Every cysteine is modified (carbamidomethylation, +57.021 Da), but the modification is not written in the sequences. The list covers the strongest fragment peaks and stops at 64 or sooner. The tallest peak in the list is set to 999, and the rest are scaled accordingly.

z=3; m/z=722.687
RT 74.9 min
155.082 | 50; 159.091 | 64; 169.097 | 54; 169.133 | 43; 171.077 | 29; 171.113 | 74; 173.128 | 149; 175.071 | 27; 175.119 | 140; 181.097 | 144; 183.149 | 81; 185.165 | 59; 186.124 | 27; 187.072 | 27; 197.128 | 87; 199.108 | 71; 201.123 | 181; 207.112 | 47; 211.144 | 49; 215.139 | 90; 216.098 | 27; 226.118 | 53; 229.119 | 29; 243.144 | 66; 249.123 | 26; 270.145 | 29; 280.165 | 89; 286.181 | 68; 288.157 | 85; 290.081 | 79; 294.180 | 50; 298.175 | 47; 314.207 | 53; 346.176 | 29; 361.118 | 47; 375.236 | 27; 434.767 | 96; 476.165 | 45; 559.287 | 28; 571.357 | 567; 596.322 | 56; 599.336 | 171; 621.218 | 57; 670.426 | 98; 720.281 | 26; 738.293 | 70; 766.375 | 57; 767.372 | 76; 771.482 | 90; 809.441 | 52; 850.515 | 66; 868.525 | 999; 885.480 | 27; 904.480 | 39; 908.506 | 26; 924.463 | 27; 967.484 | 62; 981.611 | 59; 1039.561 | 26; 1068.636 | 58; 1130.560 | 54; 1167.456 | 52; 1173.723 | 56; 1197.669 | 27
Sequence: DSN[Deamidated]GTYVCEASLPTVPVLSR (0.99)
Modifications: deamidation on N3
Chemical formula: C92H148N24O34S
Monoisotopic mass: 2165.0310 Da
Explained intensity: 68%
Bonds covered: 10 of 19
Protein's organism: Homo sapiens
Observed mass: 2165.039 Da
Order not fixed by the main ion series: D1-T5, Y6-V7, C8-A10, P16-V17, L18-S19
Fragment ions:
y8: 868.525
y5: 571.357
internal SL: 201.123
internal SL-CO: 173.128
internal PT-H2O: 181.097
y1: 175.119
y6: 670.426
y8++: 434.767
y7: 771.482
internal SLP-H2O: 280.165
internal VP: 197.128
internal LP-CO: 183.149
internal CE: 290.081
internal PT-CO: 171.113
internal PT: 199.108
b7: 738.293
y5++: 286.181
y8-H2O: 850.515
y9: 981.611
y10: 1068.636
b6-H2O: 621.218
internal LP: 211.144
internal SLP: 298.175
internal CEA: 361.118
b5: 476.165
internal VP-CO: 169.133
a2: 175.071
y3: 375.236
b7-H2O: 720.281

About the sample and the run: This one is from Homo sapiens. The sample: material: lung tissue; clinical group: adjacent non-malignant lung tissue; method: nanoLC-MS/MS, Q Exactive Plus, data-dependent, label-free. Fragmentation technique: HCD.